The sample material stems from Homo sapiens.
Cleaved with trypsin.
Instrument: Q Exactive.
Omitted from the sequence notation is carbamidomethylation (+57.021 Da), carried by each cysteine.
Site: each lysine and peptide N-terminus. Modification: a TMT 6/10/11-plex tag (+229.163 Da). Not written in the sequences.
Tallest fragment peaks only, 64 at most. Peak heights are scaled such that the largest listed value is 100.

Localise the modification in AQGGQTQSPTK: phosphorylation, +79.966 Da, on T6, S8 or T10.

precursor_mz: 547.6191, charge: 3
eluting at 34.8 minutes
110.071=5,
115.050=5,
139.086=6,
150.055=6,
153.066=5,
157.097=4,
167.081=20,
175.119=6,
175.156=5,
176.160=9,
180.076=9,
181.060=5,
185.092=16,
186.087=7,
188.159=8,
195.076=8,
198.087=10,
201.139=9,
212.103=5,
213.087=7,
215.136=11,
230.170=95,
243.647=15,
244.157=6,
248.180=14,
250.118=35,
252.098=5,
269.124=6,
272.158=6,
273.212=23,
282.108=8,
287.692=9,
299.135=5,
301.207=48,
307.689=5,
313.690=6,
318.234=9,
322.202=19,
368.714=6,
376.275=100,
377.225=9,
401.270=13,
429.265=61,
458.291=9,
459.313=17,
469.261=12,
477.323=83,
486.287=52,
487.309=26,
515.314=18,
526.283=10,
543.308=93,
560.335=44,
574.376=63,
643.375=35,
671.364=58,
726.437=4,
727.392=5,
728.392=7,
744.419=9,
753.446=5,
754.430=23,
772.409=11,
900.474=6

The fragment evidence, b6 at 772.409 and b7 at 900.474, agrees with S8 but not with T6. Ion evidence (y3(2+) at 287.692, y2 at 477.323 and y3 at 574.376) fits S8, not T10. S8 bears the modification, and the peptide is AQGGQTQS[+79.9663]PTK.

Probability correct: 0.99
Assignments:
115.050 → internal-GG
186.087 → internal-QG
230.170 → tag ion
273.212 → a1
287.692 → y3(2+)
301.207 → b1
322.202 → y4-H3PO4(2+)
376.275 → y1
401.270 → a2
429.265 → b2
458.291 → a3
459.313 → y2-H2O
469.261 → b3-NH3
477.323 → y2
486.287 → b3
515.314 → a4
526.283 → b4-NH3
543.308 → b4
574.376 → y3
643.375 → a5
671.364 → b5
744.419 → a6
772.409 → b6
900.474 → b7